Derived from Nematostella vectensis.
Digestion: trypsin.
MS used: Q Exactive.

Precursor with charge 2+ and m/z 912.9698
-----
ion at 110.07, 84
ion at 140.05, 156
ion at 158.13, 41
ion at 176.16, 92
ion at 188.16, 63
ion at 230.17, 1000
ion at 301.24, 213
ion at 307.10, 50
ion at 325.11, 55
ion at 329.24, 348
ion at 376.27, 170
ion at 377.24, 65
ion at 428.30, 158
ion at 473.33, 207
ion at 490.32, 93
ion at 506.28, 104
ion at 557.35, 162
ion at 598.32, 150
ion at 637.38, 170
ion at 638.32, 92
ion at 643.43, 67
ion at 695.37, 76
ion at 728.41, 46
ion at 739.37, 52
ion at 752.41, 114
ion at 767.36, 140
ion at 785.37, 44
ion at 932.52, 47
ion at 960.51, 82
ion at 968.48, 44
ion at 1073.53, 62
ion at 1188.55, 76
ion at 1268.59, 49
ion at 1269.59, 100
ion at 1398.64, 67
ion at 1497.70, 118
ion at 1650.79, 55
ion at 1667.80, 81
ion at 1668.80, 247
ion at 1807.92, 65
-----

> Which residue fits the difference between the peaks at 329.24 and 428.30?
Difference 99.06, in line with valine (V) (residue mass 99.07).

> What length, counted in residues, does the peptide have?
It contains 12 residues.

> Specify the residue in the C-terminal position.
Lysine, i.e. K.

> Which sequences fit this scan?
{"[TMT6plex]-VVEGNETDDFNK[TMT6plex]": "99%"}

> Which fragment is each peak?
230.17 cleaved tag, 301.24 a1, 329.24 b1, 376.27 y1, 428.30 b2, 490.32 y2, 557.35 b3, 637.38 y3, 728.41 b5, 752.41 y4, 968.48 y6, 1073.53 b8, 1188.55 b9, 1268.59 y9

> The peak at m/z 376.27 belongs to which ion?
m/z 376.27 is identified as y1, representing the last residue (K), charge 1+.